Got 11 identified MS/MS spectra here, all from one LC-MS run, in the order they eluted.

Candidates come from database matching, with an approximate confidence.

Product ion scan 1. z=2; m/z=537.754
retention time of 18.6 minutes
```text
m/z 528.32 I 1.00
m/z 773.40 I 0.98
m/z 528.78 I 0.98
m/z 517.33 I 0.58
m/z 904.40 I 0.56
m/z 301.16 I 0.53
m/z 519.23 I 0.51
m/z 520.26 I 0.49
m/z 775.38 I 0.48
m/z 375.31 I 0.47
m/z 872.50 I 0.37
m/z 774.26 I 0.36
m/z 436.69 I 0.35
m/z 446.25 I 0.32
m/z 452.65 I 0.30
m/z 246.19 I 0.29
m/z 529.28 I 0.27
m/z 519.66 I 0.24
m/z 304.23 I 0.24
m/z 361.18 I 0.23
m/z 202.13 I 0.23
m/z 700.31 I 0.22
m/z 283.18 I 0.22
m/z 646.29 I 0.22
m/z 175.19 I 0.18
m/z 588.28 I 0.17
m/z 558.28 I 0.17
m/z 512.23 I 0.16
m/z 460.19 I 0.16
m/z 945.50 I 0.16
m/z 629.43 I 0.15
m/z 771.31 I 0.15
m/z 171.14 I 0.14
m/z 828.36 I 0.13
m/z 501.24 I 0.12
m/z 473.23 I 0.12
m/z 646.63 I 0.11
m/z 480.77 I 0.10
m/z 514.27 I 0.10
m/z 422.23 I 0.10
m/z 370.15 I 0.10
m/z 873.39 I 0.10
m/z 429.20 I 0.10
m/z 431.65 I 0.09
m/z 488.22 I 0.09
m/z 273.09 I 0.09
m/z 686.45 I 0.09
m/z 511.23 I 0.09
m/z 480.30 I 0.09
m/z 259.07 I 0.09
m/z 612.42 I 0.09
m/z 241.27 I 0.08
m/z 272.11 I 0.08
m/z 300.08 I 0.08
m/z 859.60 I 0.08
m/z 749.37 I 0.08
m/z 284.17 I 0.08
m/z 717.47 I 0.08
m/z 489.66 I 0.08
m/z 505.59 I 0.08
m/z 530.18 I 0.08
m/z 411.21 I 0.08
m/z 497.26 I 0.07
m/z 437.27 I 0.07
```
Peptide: VAEEEAAAER - 99%
Calculated mass: 1073.4989 Da; Cleavages seen: 9 of 9; Protein match: Uncharacterized protein (AB1Y20_015782, A0AB34JXR8); Species: Prymnesium parvum
Fragment annotation: 171.14: b(2), 175.19: y(1), 272.11: a(3), 300.08: b(3), 304.23: y(2), 375.31: y(3), 411.21: b(4)-18, 429.20: b(4), 446.25: y(4), 452.65: y(8)^2, 488.22: y(9)^2, 517.33: y(5), 528.32: prec-18^2, 558.28: b(5), 646.29: y(6), 700.31: b(7), 771.31: b(8), 775.38: y(7), 904.40: y(8)

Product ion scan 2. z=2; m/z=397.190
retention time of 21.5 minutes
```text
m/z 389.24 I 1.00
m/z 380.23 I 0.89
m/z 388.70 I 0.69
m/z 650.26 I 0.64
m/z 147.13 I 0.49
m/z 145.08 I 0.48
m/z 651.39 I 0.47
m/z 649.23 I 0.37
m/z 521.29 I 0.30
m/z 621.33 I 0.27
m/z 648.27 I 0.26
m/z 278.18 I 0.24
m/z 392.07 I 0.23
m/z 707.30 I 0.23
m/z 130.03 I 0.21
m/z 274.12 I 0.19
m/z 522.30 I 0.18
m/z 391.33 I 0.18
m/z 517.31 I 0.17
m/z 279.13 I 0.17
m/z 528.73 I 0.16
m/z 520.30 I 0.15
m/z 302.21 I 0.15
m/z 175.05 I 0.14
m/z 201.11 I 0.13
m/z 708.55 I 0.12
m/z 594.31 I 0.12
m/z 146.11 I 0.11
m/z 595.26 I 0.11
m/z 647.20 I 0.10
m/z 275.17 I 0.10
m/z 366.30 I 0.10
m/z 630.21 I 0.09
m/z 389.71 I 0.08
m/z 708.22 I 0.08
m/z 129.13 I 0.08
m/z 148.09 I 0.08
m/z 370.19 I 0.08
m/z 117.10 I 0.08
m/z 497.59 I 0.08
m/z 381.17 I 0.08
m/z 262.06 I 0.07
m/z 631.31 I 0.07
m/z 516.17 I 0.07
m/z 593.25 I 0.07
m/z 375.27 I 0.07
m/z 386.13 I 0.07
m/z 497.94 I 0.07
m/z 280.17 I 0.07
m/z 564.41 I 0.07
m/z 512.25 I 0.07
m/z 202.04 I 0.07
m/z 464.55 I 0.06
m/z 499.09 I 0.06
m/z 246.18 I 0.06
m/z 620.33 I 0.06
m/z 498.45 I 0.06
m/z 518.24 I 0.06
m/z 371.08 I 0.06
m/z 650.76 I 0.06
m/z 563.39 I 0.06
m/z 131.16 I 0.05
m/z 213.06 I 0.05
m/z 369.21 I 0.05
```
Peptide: SGEELMK - 99%
Calculated mass: 792.3688 Da; Cleavages seen: 5 of 6; Protein match: phosphopyruvate hydratase (AB1Y20_006690, A0AB34IZ43); Species: Prymnesium parvum
Fragment annotation: 117.10: a(2), 129.13: y(1)-18, 145.08: b(2), 147.13: y(1), 246.18: a(3), 274.12: b(3), 278.18: y(2), 391.33: y(3), 516.17: b(5), 520.30: y(4), 647.20: b(6), 649.23: y(5)

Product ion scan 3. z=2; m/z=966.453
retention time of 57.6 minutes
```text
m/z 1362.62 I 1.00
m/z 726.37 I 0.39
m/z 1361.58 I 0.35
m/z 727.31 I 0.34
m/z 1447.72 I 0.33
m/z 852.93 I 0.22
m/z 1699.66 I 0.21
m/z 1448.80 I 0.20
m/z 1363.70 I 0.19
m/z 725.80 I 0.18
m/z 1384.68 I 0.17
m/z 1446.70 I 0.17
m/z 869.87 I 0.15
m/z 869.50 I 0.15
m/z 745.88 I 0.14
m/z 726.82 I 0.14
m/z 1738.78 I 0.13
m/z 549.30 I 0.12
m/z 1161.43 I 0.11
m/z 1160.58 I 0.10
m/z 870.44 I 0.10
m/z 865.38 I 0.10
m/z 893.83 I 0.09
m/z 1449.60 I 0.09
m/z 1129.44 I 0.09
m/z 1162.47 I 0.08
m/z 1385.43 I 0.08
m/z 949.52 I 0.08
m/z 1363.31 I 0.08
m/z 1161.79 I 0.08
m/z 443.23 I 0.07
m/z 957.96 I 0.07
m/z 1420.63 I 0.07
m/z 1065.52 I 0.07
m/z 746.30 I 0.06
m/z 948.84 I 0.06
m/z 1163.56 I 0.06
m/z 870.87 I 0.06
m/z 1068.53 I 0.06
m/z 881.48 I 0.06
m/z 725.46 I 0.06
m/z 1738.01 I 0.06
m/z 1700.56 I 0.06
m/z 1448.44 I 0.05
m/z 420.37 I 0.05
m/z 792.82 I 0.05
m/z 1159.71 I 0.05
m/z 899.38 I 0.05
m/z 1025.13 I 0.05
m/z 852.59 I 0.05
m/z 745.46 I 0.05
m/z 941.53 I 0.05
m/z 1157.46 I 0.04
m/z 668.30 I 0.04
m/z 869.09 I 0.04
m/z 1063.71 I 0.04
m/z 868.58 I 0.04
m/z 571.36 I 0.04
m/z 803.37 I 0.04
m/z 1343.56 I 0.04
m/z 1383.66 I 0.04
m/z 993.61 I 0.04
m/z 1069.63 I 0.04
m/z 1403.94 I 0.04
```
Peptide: LDVDKPAEAESLDEADSK - 90%
Calculated mass: 1930.9007 Da; Cleavages seen: 9 of 17; Protein match: Histidine kinase/HSP90-like ATPase domain-containing protein (AB1Y20_009262, A0AB34K0Z7); Species: Prymnesium parvum
Fragment annotation: 420.37: y(4), 443.23: b(4), 549.30: y(5), 571.36: b(5), 668.30: b(6), 745.46: y(14)^2, 852.59: y(16)^2, 868.58: b(8), 993.61: y(9), 1068.53: b(10), 1069.63: b(10) 13C, 1343.56: y(13)-18, 1361.58: y(13), 1383.66: b(13)

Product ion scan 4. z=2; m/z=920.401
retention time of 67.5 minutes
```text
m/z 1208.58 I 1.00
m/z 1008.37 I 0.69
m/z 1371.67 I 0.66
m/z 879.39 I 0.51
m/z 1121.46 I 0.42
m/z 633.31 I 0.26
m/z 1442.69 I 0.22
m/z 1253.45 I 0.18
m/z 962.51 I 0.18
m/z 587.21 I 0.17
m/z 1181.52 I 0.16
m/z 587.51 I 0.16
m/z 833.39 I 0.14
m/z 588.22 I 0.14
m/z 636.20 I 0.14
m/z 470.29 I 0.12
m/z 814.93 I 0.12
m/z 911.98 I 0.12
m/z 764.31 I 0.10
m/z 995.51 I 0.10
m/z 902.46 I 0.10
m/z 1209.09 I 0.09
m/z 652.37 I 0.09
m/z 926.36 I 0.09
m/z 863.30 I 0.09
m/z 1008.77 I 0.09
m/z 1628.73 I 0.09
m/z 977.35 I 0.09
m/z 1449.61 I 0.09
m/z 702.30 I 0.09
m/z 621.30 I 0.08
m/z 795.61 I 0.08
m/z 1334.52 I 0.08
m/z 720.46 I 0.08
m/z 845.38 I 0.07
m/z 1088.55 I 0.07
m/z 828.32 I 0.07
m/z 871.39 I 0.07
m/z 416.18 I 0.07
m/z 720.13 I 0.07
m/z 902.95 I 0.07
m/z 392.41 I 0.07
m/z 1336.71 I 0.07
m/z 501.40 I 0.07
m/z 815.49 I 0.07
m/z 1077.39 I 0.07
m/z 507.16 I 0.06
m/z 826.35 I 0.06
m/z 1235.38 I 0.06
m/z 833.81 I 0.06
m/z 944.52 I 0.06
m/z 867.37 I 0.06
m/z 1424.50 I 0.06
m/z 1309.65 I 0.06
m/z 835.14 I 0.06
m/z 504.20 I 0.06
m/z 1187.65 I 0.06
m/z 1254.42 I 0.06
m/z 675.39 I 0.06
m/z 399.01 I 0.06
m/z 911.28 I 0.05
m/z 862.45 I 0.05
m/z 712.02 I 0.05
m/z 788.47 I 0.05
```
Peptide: LC[+57.0215]AADGAGEC[+57.0215]TFPSEVR - 90%
Calculated mass: 1838.7927 Da; Cleavages seen: 6 of 16; Protein match: Uncharacterized protein (AB1Y20_012422, A0AB34IIQ1); Species: Prymnesium parvum
Fragment annotation: 416.18: b(4), 587.21: y(5), 588.22: b(6), 828.32: b(9)-17, 845.38: b(9), 977.35: a(10) or y(8)-18, 995.51: y(8), 1088.55: b(11)-18, 1181.52: y(10), 1253.45: b(12), 1254.42: b(12) 13C, 1309.65: y(12), 1424.50: y(13)

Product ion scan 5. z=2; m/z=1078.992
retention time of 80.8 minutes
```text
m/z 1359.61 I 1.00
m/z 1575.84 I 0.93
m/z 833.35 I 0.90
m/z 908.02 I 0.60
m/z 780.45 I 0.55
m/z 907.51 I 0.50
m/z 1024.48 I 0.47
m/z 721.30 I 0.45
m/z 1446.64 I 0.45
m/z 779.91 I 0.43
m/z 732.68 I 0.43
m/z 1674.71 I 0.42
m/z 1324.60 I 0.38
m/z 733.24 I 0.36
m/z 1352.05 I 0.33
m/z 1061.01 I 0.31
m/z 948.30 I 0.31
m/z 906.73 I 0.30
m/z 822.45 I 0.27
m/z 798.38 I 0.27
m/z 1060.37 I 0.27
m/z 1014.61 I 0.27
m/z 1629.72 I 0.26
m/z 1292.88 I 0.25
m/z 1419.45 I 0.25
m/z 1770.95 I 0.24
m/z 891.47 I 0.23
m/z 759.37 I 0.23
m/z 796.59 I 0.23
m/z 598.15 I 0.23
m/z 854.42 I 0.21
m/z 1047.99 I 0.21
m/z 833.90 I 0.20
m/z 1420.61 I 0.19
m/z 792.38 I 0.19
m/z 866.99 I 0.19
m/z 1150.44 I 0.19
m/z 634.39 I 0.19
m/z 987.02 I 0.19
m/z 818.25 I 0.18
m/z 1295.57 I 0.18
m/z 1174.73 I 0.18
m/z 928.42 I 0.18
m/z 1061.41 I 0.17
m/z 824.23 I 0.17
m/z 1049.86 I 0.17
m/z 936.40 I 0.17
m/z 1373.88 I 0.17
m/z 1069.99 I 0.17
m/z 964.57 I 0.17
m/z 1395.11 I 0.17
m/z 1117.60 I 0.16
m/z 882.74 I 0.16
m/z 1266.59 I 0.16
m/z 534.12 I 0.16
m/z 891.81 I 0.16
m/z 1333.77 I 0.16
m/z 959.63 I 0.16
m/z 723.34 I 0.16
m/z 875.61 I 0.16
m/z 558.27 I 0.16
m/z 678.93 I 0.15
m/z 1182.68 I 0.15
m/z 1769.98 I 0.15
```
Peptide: M[+15.9949]TSFVESPENADPTTLM[+15.9949]VR - 90%
Calculated mass: 2155.9766 Da; Cleavages seen: 8 of 18; Protein match: Pyruvate phosphate dikinase AMP/ATP-binding domain-containing protein (AB1Y20_016563, A0AB34IA73); Species: Prymnesium parvum
Fragment annotation: 534.12: y(4), 798.38: b(7), 833.35: y(7), 948.30: y(8), 1024.48: b(9), 1069.99: prec-18^2, 1324.60: b(12), 1359.61: y(12), 1446.64: y(13), 1575.84: y(14), 1674.71: y(15)

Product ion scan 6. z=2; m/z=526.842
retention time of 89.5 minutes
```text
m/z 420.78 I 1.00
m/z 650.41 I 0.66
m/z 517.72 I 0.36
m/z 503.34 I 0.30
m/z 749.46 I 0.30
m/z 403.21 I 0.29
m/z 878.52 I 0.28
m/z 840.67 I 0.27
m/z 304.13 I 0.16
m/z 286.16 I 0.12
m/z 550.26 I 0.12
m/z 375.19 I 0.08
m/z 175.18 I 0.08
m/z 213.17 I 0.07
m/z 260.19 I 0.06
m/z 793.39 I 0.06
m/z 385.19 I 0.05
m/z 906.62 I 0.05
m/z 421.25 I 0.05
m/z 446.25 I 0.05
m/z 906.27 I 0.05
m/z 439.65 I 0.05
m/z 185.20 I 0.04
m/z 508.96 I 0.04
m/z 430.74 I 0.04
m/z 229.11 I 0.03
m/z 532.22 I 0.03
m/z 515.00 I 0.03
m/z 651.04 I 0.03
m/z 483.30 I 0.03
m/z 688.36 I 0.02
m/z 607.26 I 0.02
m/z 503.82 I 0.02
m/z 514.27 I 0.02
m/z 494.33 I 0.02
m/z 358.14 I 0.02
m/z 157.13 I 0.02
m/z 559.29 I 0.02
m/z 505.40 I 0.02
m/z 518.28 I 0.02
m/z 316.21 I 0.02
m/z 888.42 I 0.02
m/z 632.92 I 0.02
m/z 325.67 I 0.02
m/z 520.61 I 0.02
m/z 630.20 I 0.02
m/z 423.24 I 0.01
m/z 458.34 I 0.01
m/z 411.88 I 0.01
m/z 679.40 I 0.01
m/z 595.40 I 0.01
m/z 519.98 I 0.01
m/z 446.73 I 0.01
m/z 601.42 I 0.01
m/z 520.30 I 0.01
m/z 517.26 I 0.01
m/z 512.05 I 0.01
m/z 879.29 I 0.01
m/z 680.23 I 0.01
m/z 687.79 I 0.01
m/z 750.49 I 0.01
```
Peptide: LVPLATGLLR - 95%
Calculated mass: 1051.6754 Da; Cleavages seen: 3 of 9; Protein match: Vacuolar protein sorting-associated protein 54 (AB1Y20_014539, A0AB34IB05); Species: Prymnesium parvum
Fragment annotation: 157.13: y(1)-18, 175.18: y(1), 185.20: a(2), 213.17: b(2), 420.78: y(8)^2, 494.33: b(5), 517.72: prec-18^2, 840.67: y(8), 878.52: b(9)

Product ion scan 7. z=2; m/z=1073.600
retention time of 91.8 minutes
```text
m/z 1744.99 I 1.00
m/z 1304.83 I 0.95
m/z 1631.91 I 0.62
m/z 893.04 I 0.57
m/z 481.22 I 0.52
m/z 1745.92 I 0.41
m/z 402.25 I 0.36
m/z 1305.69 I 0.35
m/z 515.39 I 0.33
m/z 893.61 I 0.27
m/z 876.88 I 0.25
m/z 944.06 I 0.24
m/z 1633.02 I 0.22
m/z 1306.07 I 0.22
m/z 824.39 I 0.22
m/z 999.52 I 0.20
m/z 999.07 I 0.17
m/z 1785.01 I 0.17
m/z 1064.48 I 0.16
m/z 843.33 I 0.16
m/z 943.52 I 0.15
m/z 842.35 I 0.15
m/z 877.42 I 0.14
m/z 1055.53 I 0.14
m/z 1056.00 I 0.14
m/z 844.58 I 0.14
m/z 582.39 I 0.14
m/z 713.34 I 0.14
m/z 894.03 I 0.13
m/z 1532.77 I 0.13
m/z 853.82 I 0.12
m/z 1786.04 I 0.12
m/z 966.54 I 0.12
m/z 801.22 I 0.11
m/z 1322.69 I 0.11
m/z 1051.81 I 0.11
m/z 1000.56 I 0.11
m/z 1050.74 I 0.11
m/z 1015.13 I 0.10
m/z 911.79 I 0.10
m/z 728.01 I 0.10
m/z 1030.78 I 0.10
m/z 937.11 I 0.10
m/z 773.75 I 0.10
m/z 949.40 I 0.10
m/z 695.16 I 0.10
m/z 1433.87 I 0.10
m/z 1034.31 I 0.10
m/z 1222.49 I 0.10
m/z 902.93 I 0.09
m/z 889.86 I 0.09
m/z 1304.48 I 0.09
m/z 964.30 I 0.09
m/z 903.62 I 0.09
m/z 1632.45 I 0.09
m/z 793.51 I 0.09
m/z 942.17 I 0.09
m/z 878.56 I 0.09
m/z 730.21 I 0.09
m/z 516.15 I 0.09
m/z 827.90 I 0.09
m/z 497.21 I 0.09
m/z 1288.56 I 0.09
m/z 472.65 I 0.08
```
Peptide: FITPGPGGDPIRNPLVLPTGK - 99%
Calculated mass: 2145.1946 Da; Cleavages seen: 8 of 20; Protein match: magnesium chelatase (AB1Y20_016567, A0AB34ICV3); Species: Prymnesium parvum
Fragment annotation: 402.25: y(4), 515.39: y(5), 824.39: b(9)-18, 842.35: b(9), 844.58: y(17)^2, 893.04: y(18)^2, 943.52: y(19)^2, 1064.48: prec-18^2, 1304.83: y(12), 1305.69: y(12) 13C, 1322.69: b(13), 1532.77: b(15), 1631.91: b(16), 1744.99: b(17), 1745.92: b(17) 13C, 1785.01: y(18), 1786.04: y(18) 13C

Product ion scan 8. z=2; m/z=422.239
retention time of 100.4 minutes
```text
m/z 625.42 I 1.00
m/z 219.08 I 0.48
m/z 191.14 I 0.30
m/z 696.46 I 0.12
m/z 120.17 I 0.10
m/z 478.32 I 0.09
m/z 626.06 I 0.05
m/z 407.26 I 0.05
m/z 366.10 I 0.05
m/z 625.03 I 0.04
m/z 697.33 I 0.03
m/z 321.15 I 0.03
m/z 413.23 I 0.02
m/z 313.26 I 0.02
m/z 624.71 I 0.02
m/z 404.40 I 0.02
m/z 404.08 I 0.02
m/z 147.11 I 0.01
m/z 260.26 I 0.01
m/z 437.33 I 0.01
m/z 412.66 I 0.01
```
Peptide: FAFAFLK - 99%
Calculated mass: 842.4691 Da; Cleavages seen: 6 of 6; Protein match: EndoU domain-containing protein (AB1Y20_006357, A0AB34J234); Species: Prymnesium parvum
Fragment annotation: 147.11: y(1), 191.14: a(2), 219.08: b(2), 260.26: y(2), 313.26: y(5)^2, 366.10: b(3), 407.26: y(3), 413.23: prec-18^2, 478.32: y(4), 625.42: y(5), 696.46: y(6), 697.33: b(6)

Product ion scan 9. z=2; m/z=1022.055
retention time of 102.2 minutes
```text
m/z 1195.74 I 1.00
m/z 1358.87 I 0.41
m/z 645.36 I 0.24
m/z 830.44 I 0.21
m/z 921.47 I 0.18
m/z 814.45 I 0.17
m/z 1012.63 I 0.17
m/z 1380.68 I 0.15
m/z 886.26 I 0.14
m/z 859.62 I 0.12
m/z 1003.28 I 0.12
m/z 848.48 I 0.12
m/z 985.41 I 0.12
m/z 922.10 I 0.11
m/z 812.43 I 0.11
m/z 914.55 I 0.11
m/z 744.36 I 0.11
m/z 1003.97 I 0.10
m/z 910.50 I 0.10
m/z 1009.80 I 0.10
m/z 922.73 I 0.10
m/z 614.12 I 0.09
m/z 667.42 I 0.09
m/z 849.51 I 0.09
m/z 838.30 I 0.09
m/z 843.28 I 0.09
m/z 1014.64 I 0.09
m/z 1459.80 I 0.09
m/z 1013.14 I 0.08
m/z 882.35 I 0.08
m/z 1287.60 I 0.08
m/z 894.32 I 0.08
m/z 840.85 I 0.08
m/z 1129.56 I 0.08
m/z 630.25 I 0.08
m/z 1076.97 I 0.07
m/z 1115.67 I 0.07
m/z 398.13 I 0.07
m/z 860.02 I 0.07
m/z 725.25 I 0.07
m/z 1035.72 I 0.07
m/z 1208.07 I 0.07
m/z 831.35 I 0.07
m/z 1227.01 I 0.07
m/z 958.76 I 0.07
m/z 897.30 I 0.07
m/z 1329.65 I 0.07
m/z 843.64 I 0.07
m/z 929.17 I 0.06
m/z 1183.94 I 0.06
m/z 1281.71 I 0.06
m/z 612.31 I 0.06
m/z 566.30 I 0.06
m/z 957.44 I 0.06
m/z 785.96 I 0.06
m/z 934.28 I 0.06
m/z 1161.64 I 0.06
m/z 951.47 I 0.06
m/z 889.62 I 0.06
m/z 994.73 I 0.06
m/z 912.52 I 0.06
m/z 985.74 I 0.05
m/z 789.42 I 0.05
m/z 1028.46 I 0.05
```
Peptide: SIASGPATYPLAAVVGQEAIK - 99%
Calculated mass: 2042.1048 Da; Cleavages seen: 11 of 20; Protein match: Mg-protoporphyrin IX chelatase (AB1Y20_000090, A0AB34K4W5); Species: Prymnesium parvum
Fragment annotation: 398.13: b(5)-18, 566.30: b(7)-18, 645.36: y(6), 667.42: b(8)-18, 744.36: y(7), 814.45: y(16)^2, 830.44: b(9)-18, 831.35: b(9)-18 13C, 843.28: y(17)^2, 843.64: y(8), 848.48: b(9), 914.55: y(9), 922.10: y(19)^2, 985.74: y(10), 1013.14: prec-18^2, 1129.56: b(12), 1195.74: y(12), 1281.71: b(14)-18, 1358.87: y(13), 1380.68: b(15)-18, 1459.80: y(14)

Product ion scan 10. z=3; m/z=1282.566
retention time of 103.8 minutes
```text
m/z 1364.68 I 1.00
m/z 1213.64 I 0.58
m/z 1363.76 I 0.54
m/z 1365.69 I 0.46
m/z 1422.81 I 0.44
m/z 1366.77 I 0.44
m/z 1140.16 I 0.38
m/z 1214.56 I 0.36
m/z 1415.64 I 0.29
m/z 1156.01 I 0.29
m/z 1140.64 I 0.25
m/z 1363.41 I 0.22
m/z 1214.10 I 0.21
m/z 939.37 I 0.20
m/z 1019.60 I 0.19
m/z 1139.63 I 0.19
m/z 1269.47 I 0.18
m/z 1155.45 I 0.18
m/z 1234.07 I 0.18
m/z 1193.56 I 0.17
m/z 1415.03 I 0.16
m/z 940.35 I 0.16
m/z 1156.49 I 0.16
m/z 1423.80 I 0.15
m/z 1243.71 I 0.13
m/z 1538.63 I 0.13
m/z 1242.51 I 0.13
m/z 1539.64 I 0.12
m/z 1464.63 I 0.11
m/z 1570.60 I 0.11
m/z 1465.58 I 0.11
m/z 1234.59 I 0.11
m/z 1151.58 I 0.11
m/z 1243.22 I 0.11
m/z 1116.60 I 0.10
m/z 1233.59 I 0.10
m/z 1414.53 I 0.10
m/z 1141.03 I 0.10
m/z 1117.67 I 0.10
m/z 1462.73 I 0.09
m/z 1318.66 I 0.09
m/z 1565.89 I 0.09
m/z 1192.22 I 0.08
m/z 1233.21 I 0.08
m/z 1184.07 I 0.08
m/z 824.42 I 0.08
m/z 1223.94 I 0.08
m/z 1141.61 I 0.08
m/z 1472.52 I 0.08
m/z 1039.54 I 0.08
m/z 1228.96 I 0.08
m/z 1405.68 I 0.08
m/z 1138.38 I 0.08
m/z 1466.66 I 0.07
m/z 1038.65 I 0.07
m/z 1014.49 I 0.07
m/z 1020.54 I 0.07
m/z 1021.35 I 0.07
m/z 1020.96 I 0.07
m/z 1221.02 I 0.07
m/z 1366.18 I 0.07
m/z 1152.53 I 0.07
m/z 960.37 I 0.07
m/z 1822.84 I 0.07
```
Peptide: KLAETFQSGGPPPPGTGGDDDDEDVPDLVDNFEEASK - 90%
Calculated mass: 3844.7075 Da; Cleavages seen: 11 of 36; Protein match: Nascent polypeptide-associated complex subunit beta (AB1Y20_018487, A0AB34JNY7); Species: Prymnesium parvum
Fragment annotation: 824.42: y(7), 939.37: y(8), 1019.60: b(10), 1038.65: y(9), 1116.60: b(11), 1151.58: y(10), 1152.53: y(10) 13C, 1213.64: b(12), 1233.21: b(25)-18^2, 1242.51: b(25)^2, 1363.76: y(12), 1414.53: y(27)^2, 1462.73: y(13), 1464.63: b(15), 1465.58: b(15) 13C, 1565.89: b(16)

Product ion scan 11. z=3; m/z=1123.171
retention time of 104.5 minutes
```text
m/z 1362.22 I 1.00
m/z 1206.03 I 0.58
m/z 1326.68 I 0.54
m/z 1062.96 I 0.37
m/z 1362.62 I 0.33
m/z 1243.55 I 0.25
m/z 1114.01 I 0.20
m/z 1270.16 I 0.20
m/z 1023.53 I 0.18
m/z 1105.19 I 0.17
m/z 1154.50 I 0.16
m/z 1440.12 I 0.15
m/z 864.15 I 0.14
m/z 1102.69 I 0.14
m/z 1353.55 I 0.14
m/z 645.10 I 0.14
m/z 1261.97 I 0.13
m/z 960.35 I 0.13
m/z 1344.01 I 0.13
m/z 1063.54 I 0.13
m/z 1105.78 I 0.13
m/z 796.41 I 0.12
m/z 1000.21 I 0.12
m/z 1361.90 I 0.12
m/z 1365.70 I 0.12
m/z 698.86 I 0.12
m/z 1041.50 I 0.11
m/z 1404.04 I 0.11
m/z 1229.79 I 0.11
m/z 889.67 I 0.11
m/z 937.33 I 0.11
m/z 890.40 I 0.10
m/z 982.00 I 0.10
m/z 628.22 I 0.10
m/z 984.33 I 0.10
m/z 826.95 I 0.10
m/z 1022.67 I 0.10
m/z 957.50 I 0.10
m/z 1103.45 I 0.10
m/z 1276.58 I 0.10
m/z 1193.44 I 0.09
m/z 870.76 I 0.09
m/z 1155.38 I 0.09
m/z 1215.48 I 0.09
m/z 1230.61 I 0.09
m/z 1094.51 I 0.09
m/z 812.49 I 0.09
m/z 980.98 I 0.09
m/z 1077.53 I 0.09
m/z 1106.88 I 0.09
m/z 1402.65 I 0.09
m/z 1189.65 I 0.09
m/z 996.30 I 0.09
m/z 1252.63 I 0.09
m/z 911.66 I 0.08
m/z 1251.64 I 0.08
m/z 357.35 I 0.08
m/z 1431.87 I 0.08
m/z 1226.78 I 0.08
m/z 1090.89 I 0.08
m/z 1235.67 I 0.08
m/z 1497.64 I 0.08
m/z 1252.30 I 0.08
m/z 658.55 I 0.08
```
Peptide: C[+57.0215]VDNGVALQTANPTFC[+57.0215]TVQNEFQC[+57.0215]TIDHK - 90%
Calculated mass: 3366.5067 Da; Cleavages seen: 8 of 28; Protein match: Leishmanolysin-like peptidase (AB1Y20_003895, A0AB34J7K5); Species: Prymnesium parvum
Fragment annotation: 628.22: b(6)-17, 645.10: b(6), 890.40: y(14)^2, 957.50: b(9), 1041.50: b(10)-17, 1062.96: y(17)^2, 1206.03: y(20)^2, 1243.55: b(12), 1270.16: y(21)^2, 1326.68: y(22)^2, 1362.22: y(23)^2, 1402.65: y(11)-17 or y(24)-18^2, 1440.12: y(25)^2, 1497.64: y(26)^2

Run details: Sample source (organism): Prymnesium parvum. Peptides were generated by digestion with trypsin. Fragmentation was carried out by CID, with Orbitrap Fusion as the instrument. Fragment masses are of low resolution, good to about 0.5 m/z.